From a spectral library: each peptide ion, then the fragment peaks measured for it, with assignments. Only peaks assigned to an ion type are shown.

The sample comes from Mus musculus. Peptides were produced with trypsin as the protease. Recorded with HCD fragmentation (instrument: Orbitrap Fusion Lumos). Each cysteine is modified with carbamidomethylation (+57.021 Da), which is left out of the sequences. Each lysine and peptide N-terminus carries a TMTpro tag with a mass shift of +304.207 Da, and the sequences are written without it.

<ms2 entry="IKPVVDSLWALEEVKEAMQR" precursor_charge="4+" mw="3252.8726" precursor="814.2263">
<mz>159.091 175.119 305.214 418.298 425.804 505.255 523.865 573.399 630.914 634.298 647.860 674.429 721.969 730.969 768.922 804.441 824.011 859.531 897.481 946.201 1104.585 1202.649 1423.756</mz>
<intensity>45 39 67 53 100 31 28 34 77 36 30 66 30 98 42 53 41 63 53 58 41 65 28</intensity>
<label>"immonium W" "y1" "whole tag" "b1" "b2 2+" "y4" "b4 2+" "b5 2+" "b6 2+" "y5" "y8 2+" "b7 2+" "b8-H2O 2+" "b8 2+" "y10 2+" "y11 2+" "b9 2+" "b10 2+" "y12 2+" "y19 3+" "y16 2+" "y18 2+" "y9"</label>
</ms2>
Conf.: almost certain

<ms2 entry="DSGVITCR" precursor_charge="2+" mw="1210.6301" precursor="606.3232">
<mz>112.087 158.093 175.119 244.129 262.086 305.214 318.123 335.150 419.171 420.242 436.197 549.280 564.296 597.320 635.369 663.363 705.371 748.453 774.392 776.448 792.404 877.495</mz>
<intensity>5 7 27 6 10 5 14 9 15 12 8 6 20 5 13 38 9 4 6 12 100 3</intensity>
<label>"immonium R-NH3" "y1-NH3" "y1" "int. SGV" "int. TC" "whole tag" "y2-NH3" "y2" "y3-NH3" "b1" "y3" "y4" "b3" "precursor-H2O 2+" "a4" "b4" "y6" "a5" "y7-H2O" "b5" "y7" "b6"</label>
</ms2>
Conf.: almost certain

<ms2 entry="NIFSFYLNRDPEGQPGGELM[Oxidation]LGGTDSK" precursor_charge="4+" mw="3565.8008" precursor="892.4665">
<mz>120.081 212.103 261.127 305.215 341.146 419.258 451.320 454.230 532.341 538.353 601.267 653.380 679.411 754.427 787.920 811.451 850.460 868.472 900.967 913.509 929.477 981.556 984.998 993.507 1163.578 1220.117</mz>
<intensity>8 8 7 7 25 8 31 7 9 39 7 23 7 10 28 18 10 39 19 8 14 14 7 100 30 8</intensity>
<label>"immonium F" "int. PGG" "int. LM[Oxidation]" "whole tag" "int. PGGE" "b1" "y1" "int. PGGEL" "b2" "y2" "int. PGGELM[Oxidation]" "y3" "b3" "y4" "b10 2+" "y5" "y6-H2O" "y6" "b12 2+" "b5" "b13 2+" "y7" "b14-NH3 2+" "b14 2+" "b18 2+" "b19 2+"</label>
</ms2>
Conf.: highly likely

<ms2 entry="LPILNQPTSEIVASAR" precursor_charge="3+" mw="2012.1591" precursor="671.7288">
<mz>101.071 175.119 183.149 211.145 228.134 243.109 305.215 333.188 390.304 404.225 418.299 503.295 600.441 616.378 628.436 741.520 745.426 832.453 855.563 933.504 983.619 1012.542 1030.553 1141.583</mz>
<intensity>8 12 8 12 23 11 19 8 9 12 91 15 13 18 88 32 10 19 13 17 11 12 100 7</intensity>
<label>"immonium Q" "y1" "int. PI-CO" "int. PI" "int. LN" "int. NQ" "whole tag" "y3" "a1" "y4" "b1" "y5" "a3" "y6" "b3" "b4" "y7" "y8" "b5" "y9" "b6" "y10-H2O" "y10" "y11-NH3"</label>
</ms2>
Conf.: almost certain

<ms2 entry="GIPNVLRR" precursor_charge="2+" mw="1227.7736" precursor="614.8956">
<mz>175.119 305.215 362.237 447.326 475.321 527.840 580.357 605.890 606.382 686.416 754.470 785.487 898.566 1026.679 1054.671</mz>
<intensity>77 5 11 9 25 20 9 16 100 8 12 11 11 10 44</intensity>
<label>"y1" "whole tag" "b1" "a2" "b2" "b7 2+" "int. PNVLR" "precursor-H2O 2+" "precursor-NH3 2+" "b4" "y6" "b5" "b6" "a7" "b7"</label>
</ms2>
Conf.: highly likely